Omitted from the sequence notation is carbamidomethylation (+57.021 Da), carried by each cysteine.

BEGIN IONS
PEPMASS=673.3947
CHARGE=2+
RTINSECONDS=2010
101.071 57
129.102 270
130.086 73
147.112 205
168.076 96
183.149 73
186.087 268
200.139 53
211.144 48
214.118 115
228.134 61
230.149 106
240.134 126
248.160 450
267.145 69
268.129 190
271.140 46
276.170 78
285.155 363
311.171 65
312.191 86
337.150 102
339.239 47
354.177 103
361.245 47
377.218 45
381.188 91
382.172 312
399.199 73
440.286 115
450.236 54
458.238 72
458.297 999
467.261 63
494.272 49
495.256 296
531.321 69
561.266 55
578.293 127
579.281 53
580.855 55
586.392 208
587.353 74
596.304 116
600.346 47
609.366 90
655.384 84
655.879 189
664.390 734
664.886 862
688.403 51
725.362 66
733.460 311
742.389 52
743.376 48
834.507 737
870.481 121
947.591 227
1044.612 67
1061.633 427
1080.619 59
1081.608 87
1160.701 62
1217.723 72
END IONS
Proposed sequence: QGVNLTFKPITK
Estimated confidence: confident
Close rivals: none
Calculated monoisotopic mass: 1344.7765 Da
Matched intensity: 88%
Precursor neutral mass: 1344.775 Da
Specificity: one end was not made by the enzyme
Order not fixed by the main ion series: none
Peaks accounted for:
- 458.297: y4
- 664.886: prec-NH3²⁺
- 834.507: y7
- 664.390: prec-H2O²⁺
- 248.160: y2
- 1061.633: y9
- 285.155: b3
- 382.172: b4-NH3
- 733.460: y6
- 495.256: b5-NH3
- 129.102: y1-H2O
- 186.087: b2
- 947.591: y8
- 586.392: y5
- 147.112: y1
- 268.129: b3-NH3
- 870.481: b8-H2O
- 596.304: b6-NH3
- 214.118: internal VN
- 440.286: y4-H2O
- 230.149: y2-H2O
- 168.076: b2-H2O
- 381.188: b4-H2O
- 609.366: y11²⁺
- 1081.608: b10-NH3
- 312.191: internal PIT
- 276.170: internal FK
- 130.086: y1-NH3
- 399.199: b4
- 183.149: internal PI-CO
- 1217.723: y11
- 267.145: b3-H2O
- 531.321: y9²⁺
- 1044.612: y9-NH3
- 1160.701: y10
- 228.134: internal NL
- 1080.619: b10-H2O
- 101.071: a1
- 580.855: y10²⁺
- 200.139: internal NL-CO
- 742.389: b7-H2O
- 494.272: b5-H2O
- 211.144: internal PI
- 743.376: b7-NH3
- 600.346: b11²⁺
- 339.239: internal KPI
- 361.245: y3
- 271.140: internal GVN
- 377.218: internal TFK

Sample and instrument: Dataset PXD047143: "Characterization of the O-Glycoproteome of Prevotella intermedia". The sample was prepared from Prevotella intermedia ATCC 25611 = DSM 20706. Recorded for this sample: strain: ATCC 25611. Protein digestion was performed with trypsin. Mass spectrometer used: Orbitrap Fusion Lumos.